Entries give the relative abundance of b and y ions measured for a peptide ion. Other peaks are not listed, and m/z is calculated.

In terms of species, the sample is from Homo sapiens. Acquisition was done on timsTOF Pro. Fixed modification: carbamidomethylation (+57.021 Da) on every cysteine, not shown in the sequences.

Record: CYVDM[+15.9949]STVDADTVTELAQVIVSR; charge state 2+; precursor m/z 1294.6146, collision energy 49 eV
262.151 | 100 "y(2)"; 324.101 | 43 "b(2)"; 361.219 | 39 "y(3)"; 423.170 | 54 "b(3)"; 474.303 | 81 "y(4)";
538.197 | 30 "b(4)"; 573.372 | 22 "y(5)"; 685.232 | 36 "b(5)"; 701.430 | 50 "y(6)"; 772.264 | 19 "b(6)";
772.468 | 42 "y(7)"; 885.552 | 27 "y(8)"; 972.380 | 27 "b(8)"; 1014.594 | 18 "y(9)"; 1087.407 | 36 "b(9)";
1115.642 | 35 "y(10)"; 1158.444 | 9 "b(10)"; 1214.710 | 16 "y(11)"; 1315.758 | 8 "y(12)"; 1430.785 | 18 "y(13)"

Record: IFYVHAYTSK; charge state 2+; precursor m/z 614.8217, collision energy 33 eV
261.160 | 89 "b(2)"; 424.223 | 100 "b(3)"; 498.256 | 83 "y(4)"; 523.292 | 41 "b(4)"; 569.293 | 98 "y(5)";
660.350 | 47 "b(5)"; 706.352 | 50 "y(6)"; 731.388 | 68 "b(6)"; 805.420 | 64 "y(7)"; 894.451 | 41 "b(7)";
968.484 | 84 "y(8)"; 1115.552 | 40 "y(9)"

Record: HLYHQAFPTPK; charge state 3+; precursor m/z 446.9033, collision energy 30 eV
244.166 | 74 "y(2)"; 251.150 | 58 "b(2)"; 340.169 | 39 "b(5)^2+"; 345.213 | 58 "y(3)"; 375.688 | 41 "b(6)^2+";
414.214 | 100 "b(3)"; 442.266 | 81 "y(4)"; 449.222 | 40 "b(7)^2+"; 551.273 | 77 "b(4)"; 589.334 | 62 "y(5)";
660.372 | 9 "y(6)"; 679.331 | 10 "b(5)"; 750.368 | 14 "b(6)"; 788.430 | 61 "y(7)"; 897.437 | 19 "b(7)"

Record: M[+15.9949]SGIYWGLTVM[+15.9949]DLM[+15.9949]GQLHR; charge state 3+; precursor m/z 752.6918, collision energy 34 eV
235.075 | 50 "b(2)"; 292.096 | 58 "b(3)"; 312.178 | 61 "y(2)"; 405.180 | 26 "b(4)"; 425.262 | 57 "y(3)";
493.248 | 51 "y(8)^2+"; 553.320 | 52 "y(4)"; 566.766 | 24 "y(9)^2+"; 568.244 | 50 "b(5)"; 610.342 | 39 "y(5)";
616.300 | 55 "y(10)^2+"; 666.824 | 47 "y(11)^2+"; 723.366 | 86 "y(12)^2+"; 751.876 | 100 "y(13)^2+"; 757.377 | 50 "y(6)";
811.344 | 22 "b(7)"; 844.916 | 39 "y(14)^2+"; 870.461 | 50 "y(7)"; 924.428 | 12 "b(8)"; 926.448 | 52 "y(15)^2+";
982.990 | 66 "y(16)^2+"; 985.488 | 21 "y(8)"; 1011.500 | 53 "y(17)^2+"; 1055.016 | 45 "y(18)^2+"; 1132.524 | 50 "y(9)"

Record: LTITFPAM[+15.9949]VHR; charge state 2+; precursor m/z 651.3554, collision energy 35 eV
215.139 | 76 "b(2)"; 312.178 | 20 "y(2)"; 411.246 | 69 "y(3)"; 429.271 | 73 "b(4)"; 576.339 | 57 "b(5)";
629.319 | 52 "y(5)"; 673.392 | 56 "b(6)"; 726.372 | 100 "y(6)"; 873.440 | 38 "y(7)"; 974.488 | 47 "y(8)"

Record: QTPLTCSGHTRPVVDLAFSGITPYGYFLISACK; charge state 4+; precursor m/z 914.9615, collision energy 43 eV
230.114 | 44 "b(2)"; 378.181 | 34 "y(3)"; 440.250 | 19 "b(4)"; 465.213 | 11 "y(4)"; 578.297 | 75 "y(5)";
659.829 | 100 "y(11)^2+"; 691.381 | 25 "y(6)"; 710.352 | 17 "y(12)^2+"; 718.359 | 37 "b(13)^2+"; 788.361 | 21 "b(7)";
825.407 | 22 "b(15)^2+"; 838.449 | 26 "y(7)"; 881.949 | 27 "b(16)^2+"; 912.455 | 5 "y(16)^2+"; 917.467 | 27 "b(17)^2+";
991.002 | 42 "b(18)^2+"; 1001.512 | 21 "y(8)"; 1004.516 | 18 "y(18)^2+"; 1034.518 | 11 "b(19)^2+"; 1058.534 | 16 "y(9)";
1063.028 | 5 "b(20)^2+"; 1111.564 | 24 "y(20)^2+"; 1119.570 | 26 "b(21)^2+"; 1161.098 | 26 "y(21)^2+"; 1170.094 | 27 "b(22)^2+";
1221.597 | 12 "y(10)"; 1239.590 | 33 "b(11)"; 1318.650 | 33 "y(11)"; 1328.663 | 20 "b(25)^2+"; 1410.195 | 27 "b(26)^2+";
1419.698 | 14 "y(12)"; 1534.779 | 5 "b(14)"; 1540.271 | 5 "b(28)^2+"

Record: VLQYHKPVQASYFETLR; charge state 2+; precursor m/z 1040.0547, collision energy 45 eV
288.203 | 77 "y(2)"; 341.218 | 87 "b(3)"; 389.251 | 70 "y(3)"; 504.282 | 91 "b(4)"; 641.341 | 66 "b(5)";
665.362 | 84 "y(5)"; 769.436 | 77 "b(6)"; 915.457 | 63 "y(7)"; 965.557 | 14 "b(8)"; 986.494 | 33 "y(8)";
1093.615 | 50 "b(9)"; 1114.553 | 70 "y(9)"; 1310.674 | 63 "y(11)"; 1438.769 | 41 "y(12)"; 1575.828 | 100 "y(13)"

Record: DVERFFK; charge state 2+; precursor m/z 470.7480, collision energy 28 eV
215.103 | 8 "b(2)"; 344.145 | 7 "b(3)"; 441.250 | 1 "y(3)"; 597.351 | 54 "y(4)"; 726.393 | 100 "y(5)";
825.462 | 3 "y(6)"

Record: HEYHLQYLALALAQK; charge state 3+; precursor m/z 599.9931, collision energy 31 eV
267.109 | 22 "b(2)"; 275.171 | 26 "y(2)"; 322.211 | 27 "y(6)^2+"; 340.661 | 65 "b(5)^2+"; 346.208 | 24 "y(3)";
404.690 | 92 "b(6)^2+"; 414.271 | 29 "y(8)^2+"; 430.172 | 63 "b(3)"; 459.293 | 61 "y(4)"; 486.222 | 80 "b(7)^2+";
530.330 | 43 "y(5)"; 542.764 | 30 "b(8)^2+"; 567.231 | 37 "b(4)"; 578.283 | 100 "b(9)^2+"; 634.825 | 18 "b(10)^2+";
643.414 | 29 "y(6)"; 670.343 | 33 "b(11)^2+"; 680.315 | 35 "b(5)"; 714.451 | 44 "y(7)"; 808.374 | 41 "b(6)";
827.535 | 53 "y(8)"; 971.437 | 4 "b(7)"; 990.598 | 10 "y(9)"; 1084.521 | 15 "b(8)"; 1118.657 | 27 "y(10)";
1155.558 | 29 "b(9)"

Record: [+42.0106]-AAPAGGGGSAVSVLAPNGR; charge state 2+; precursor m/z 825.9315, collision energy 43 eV
282.145 | 22 "b(3)"; 346.183 | 9 "y(3)"; 353.182 | 22 "b(4)"; 410.203 | 14 "b(5)"; 443.236 | 100 "y(4)";
467.225 | 18 "b(6)"; 514.273 | 61 "y(5)"; 524.246 | 21 "b(7)"; 581.268 | 24 "b(8)"; 627.357 | 49 "y(6)";
668.300 | 31 "b(9)"; 726.426 | 27 "y(7)"; 739.337 | 12 "b(10)"; 813.458 | 40 "y(8)"; 838.405 | 3 "b(11)";
912.526 | 50 "y(9)"; 983.563 | 16 "y(10)"; 1070.595 | 14 "y(11)"; 1127.617 | 7 "y(12)"; 1184.638 | 9 "y(13)";
1208.627 | 4 "b(15)"; 1241.660 | 8 "y(14)"; 1298.681 | 12 "y(15)"; 1369.718 | 15 "y(16)"

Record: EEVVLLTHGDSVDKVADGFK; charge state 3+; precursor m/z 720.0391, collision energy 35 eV
259.092 | 31 "b(2)"; 294.181 | 29 "y(2)"; 351.203 | 42 "y(3)"; 358.161 | 19 "b(3)"; 440.232 | 42 "y(8)^2+";
457.229 | 32 "b(4)"; 466.230 | 25 "y(4)"; 533.282 | 12 "y(10)^2+"; 537.267 | 31 "y(5)"; 619.307 | 26 "y(12)^2+";
636.335 | 31 "y(6)"; 683.397 | 11 "b(6)"; 687.836 | 32 "y(13)^2+"; 738.360 | 100 "y(14)^2+"; 764.430 | 10 "y(7)";
784.445 | 20 "b(7)"; 794.902 | 74 "y(15)^2+"; 851.444 | 42 "y(16)^2+"; 879.457 | 15 "y(8)"; 900.978 | 72 "y(17)^2+";
921.504 | 33 "b(8)"; 950.512 | 39 "y(18)^2+"; 978.525 | 25 "y(9)"; 1015.034 | 24 "y(19)^2+"; 1065.557 | 8 "y(10)";
1180.584 | 11 "y(11)"; 1237.606 | 19 "y(12)"; 1374.665 | 16 "y(13)"; 1394.680 | 5 "b(13)"